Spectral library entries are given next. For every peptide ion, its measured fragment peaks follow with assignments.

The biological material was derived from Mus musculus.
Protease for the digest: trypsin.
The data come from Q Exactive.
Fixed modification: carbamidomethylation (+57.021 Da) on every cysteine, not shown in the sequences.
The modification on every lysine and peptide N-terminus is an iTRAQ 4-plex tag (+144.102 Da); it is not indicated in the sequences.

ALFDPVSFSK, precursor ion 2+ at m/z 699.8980
```
• mz: 120.081 relInt: 38 annotation: imm F
• mz: 136.076 relInt: 34
• mz: 145.108 relInt: 174 annotation: tag ion
• mz: 169.134 relInt: 57 annotation: int(PV-CO)
• mz: 175.119 relInt: 28
• mz: 188.071 relInt: 31
• mz: 188.150 relInt: 148 annotation: a1
• mz: 197.129 relInt: 49 annotation: int(PV)
• mz: 216.146 relInt: 361 annotation: b1
• mz: 228.182 relInt: 32
• mz: 266.150 relInt: 29 annotation: int(PVS-H2O)
• mz: 284.161 relInt: 57 annotation: int(PVS)
• mz: 291.215 relInt: 251 annotation: y1
• mz: 301.236 relInt: 80 annotation: a2
• mz: 315.145 relInt: 37
• mz: 316.129 relInt: 22
• mz: 329.230 relInt: 291 annotation: b2
• mz: 360.236 relInt: 30 annotation: y2-H2O
• mz: 378.247 relInt: 387 annotation: y2
• mz: 448.304 relInt: 159 annotation: a3
• mz: 476.299 relInt: 142 annotation: b3
• mz: 525.316 relInt: 214 annotation: y3
• mz: 590.324 relInt: 24
• mz: 591.326 relInt: 710 annotation: b4
• mz: 594.337 relInt: 39 annotation: y4-H2O
• mz: 612.348 relInt: 450 annotation: y4
• mz: 662.348 relInt: 47
• mz: 664.368 relInt: 30
• mz: 688.380 relInt: 24 annotation: b5
• mz: 711.417 relInt: 89 annotation: y5
• mz: 721.400 relInt: 24
• mz: 787.448 relInt: 21 annotation: b6
• mz: 790.459 relInt: 75 annotation: y6-H2O
• mz: 807.473 relInt: 26
• mz: 808.469 relInt: 999 annotation: y6
• mz: 825.414 relInt: 43
• mz: 923.497 relInt: 112 annotation: y7
• mz: 1070.564 relInt: 70 annotation: y8
• mz: 1183.648 relInt: 48 annotation: y9
• mz: 1254.688 relInt: 86
```
Conf.: 99%

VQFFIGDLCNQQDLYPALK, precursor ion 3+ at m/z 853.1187
```
• mz: 120.081 relInt: 33 annotation: imm F
• mz: 133.043 relInt: 97 annotation: imm C(cam)
• mz: 136.076 relInt: 92 annotation: imm Y
• mz: 141.102 relInt: 45 annotation: int(PA-CO)
• mz: 145.108 relInt: 80 annotation: tag ion
• mz: 169.097 relInt: 87 annotation: int(PA)
• mz: 226.082 relInt: 51
• mz: 240.098 relInt: 33
• mz: 243.109 relInt: 49 annotation: int(NQ)
• mz: 244.093 relInt: 43 annotation: int(QD)
• mz: 244.177 relInt: 65 annotation: b1
• mz: 275.081 relInt: 63 annotation: int(CN)
• mz: 286.139 relInt: 45 annotation: int(IGD)
• mz: 286.698 relInt: 47 annotation: y4²⁺
• mz: 291.215 relInt: 459 annotation: y1
• mz: 354.140 relInt: 42
• mz: 355.124 relInt: 57
• mz: 357.177 relInt: 39 annotation: int(QDL)
• mz: 372.236 relInt: 242 annotation: b2
• mz: 386.112 relInt: 49
• mz: 403.139 relInt: 39 annotation: int(CNQ)
• mz: 404.299 relInt: 356 annotation: y2
• mz: 423.203 relInt: 34 annotation: int(QFF)
• mz: 451.156 relInt: 31
• mz: 469.168 relInt: 35
• mz: 475.336 relInt: 174 annotation: y3
• mz: 491.310 relInt: 126 annotation: a3
• mz: 519.305 relInt: 483 annotation: b3
• mz: 570.386 relInt: 31
• mz: 571.388 relInt: 36
• mz: 572.389 relInt: 999 annotation: y4
• mz: 638.378 relInt: 184 annotation: a4
• mz: 666.373 relInt: 554 annotation: b4
• mz: 735.453 relInt: 202 annotation: y5
• mz: 779.458 relInt: 228 annotation: b5
• mz: 836.479 relInt: 58 annotation: b6
• mz: 848.536 relInt: 51 annotation: y6
• mz: 951.506 relInt: 358 annotation: b7
• mz: 963.563 relInt: 58 annotation: y7
• mz: 1064.590 relInt: 63 annotation: b8
```
Conf.: 99%

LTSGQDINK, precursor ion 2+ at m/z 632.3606
```
• mz: 145.108 relInt: 965 annotation: tag ion
• mz: 145.114 relInt: 83
• mz: 158.093 relInt: 95
• mz: 175.119 relInt: 457
• mz: 228.182 relInt: 204
• mz: 230.198 relInt: 306 annotation: a1
• mz: 258.193 relInt: 384 annotation: b1
• mz: 273.119 relInt: 99 annotation: int(SGQ)
• mz: 291.215 relInt: 911 annotation: y1
• mz: 359.241 relInt: 137 annotation: b2
• mz: 372.200 relInt: 81
• mz: 388.146 relInt: 124 annotation: int(SGQD)
• mz: 388.231 relInt: 194 annotation: y2-NH3
• mz: 404.299 relInt: 80
• mz: 405.258 relInt: 999 annotation: y2
• mz: 428.262 relInt: 93 annotation: b3-H2O
• mz: 446.273 relInt: 121 annotation: b3
• mz: 485.284 relInt: 93 annotation: b4-H2O
• mz: 489.194 relInt: 84
• mz: 503.294 relInt: 106 annotation: b4
• mz: 518.342 relInt: 825 annotation: y3
• mz: 520.322 relInt: 102
• mz: 558.339 relInt: 99
• mz: 614.364 relInt: 236
• mz: 623.356 relInt: 176 annotation: precursor-H2O²⁺
• mz: 746.381 relInt: 666 annotation: b6
• mz: 774.412 relInt: 155
• mz: 818.450 relInt: 405 annotation: y6
• mz: 859.467 relInt: 119 annotation: b7
• mz: 888.457 relInt: 85 annotation: y7-NH3
• mz: 905.482 relInt: 467 annotation: y7
• mz: 974.500 relInt: 85
• mz: 988.518 relInt: 114 annotation: y8-H2O
• mz: 989.505 relInt: 135 annotation: y8-NH3
• mz: 1006.529 relInt: 733 annotation: y8
• mz: 1031.549 relInt: 121
• mz: 1101.599 relInt: 133
• mz: 1102.591 relInt: 153
• mz: 1118.580 relInt: 422
• mz: 1119.607 relInt: 837
```
Conf.: 99%

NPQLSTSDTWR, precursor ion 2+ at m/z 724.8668
```
• mz: 110.071 relInt: 19
• mz: 120.081 relInt: 27
• mz: 145.109 relInt: 119 annotation: tag ion
• mz: 158.092 relInt: 31 annotation: y1-NH3
• mz: 159.092 relInt: 18 annotation: imm W
• mz: 175.119 relInt: 181 annotation: y1
• mz: 226.118 relInt: 55
• mz: 231.157 relInt: 43 annotation: a1
• mz: 259.108 relInt: 20
• mz: 259.152 relInt: 144 annotation: b1
• mz: 272.135 relInt: 60
• mz: 291.215 relInt: 31
• mz: 323.105 relInt: 31
• mz: 339.202 relInt: 24 annotation: int(PQL)
• mz: 344.170 relInt: 33 annotation: y2-NH3
• mz: 357.188 relInt: 51
• mz: 372.191 relInt: 23
• mz: 386.227 relInt: 46
• mz: 437.215 relInt: 19
• mz: 462.246 relInt: 166 annotation: y3
• mz: 484.263 relInt: 34 annotation: b3
• mz: 547.298 relInt: 20
• mz: 604.278 relInt: 21
• mz: 633.323 relInt: 21
• mz: 642.333 relInt: 25
• mz: 643.321 relInt: 26
• mz: 660.346 relInt: 999
• mz: 664.305 relInt: 25 annotation: y5
• mz: 709.321 relInt: 20
• mz: 720.331 relInt: 40
• mz: 765.352 relInt: 25 annotation: y6
• mz: 852.383 relInt: 66 annotation: y7
• mz: 965.468 relInt: 80 annotation: y8
• mz: 1076.485 relInt: 23
• mz: 1093.529 relInt: 26 annotation: y9
• mz: 1146.550 relInt: 19
• mz: 1190.579 relInt: 248 annotation: y10
• mz: 1286.613 relInt: 20
• mz: 1287.602 relInt: 30
• mz: 1304.624 relInt: 125
```
Conf.: 99%

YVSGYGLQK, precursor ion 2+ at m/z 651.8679
```
• mz: 110.071 relInt: 109
• mz: 136.076 relInt: 134 annotation: imm Y
• mz: 145.108 relInt: 713 annotation: tag ion
• mz: 175.119 relInt: 158
• mz: 228.182 relInt: 107
• mz: 258.193 relInt: 173
• mz: 280.177 relInt: 185 annotation: a1
• mz: 291.215 relInt: 985 annotation: y1
• mz: 308.173 relInt: 604 annotation: b1
• mz: 311.657 relInt: 106
• mz: 317.194 relInt: 252
• mz: 346.186 relInt: 108
• mz: 362.252 relInt: 488
• mz: 373.737 relInt: 91
• mz: 401.264 relInt: 154 annotation: y2-H2O
• mz: 402.247 relInt: 999 annotation: y2-NH3
• mz: 407.242 relInt: 143 annotation: b2
• mz: 419.274 relInt: 298 annotation: y2
• mz: 444.792 relInt: 187
• mz: 450.239 relInt: 83
• mz: 458.789 relInt: 201
• mz: 461.321 relInt: 249
• mz: 476.263 relInt: 87 annotation: b3-H2O
• mz: 494.309 relInt: 215
• mz: 532.358 relInt: 316 annotation: y3
• mz: 551.295 relInt: 173 annotation: b4
• mz: 589.380 relInt: 418 annotation: y4
• mz: 633.381 relInt: 160
• mz: 686.363 relInt: 105
• mz: 746.466 relInt: 89
• mz: 752.447 relInt: 157 annotation: y5
• mz: 771.380 relInt: 176 annotation: b6
• mz: 803.488 relInt: 474
• mz: 809.465 relInt: 300 annotation: y6
• mz: 834.482 relInt: 125
• mz: 896.497 relInt: 567 annotation: y7
• mz: 916.574 relInt: 126
• mz: 987.610 relInt: 88
• mz: 995.565 relInt: 303 annotation: y8
• mz: 1158.631 relInt: 424
```
Conf.: 99%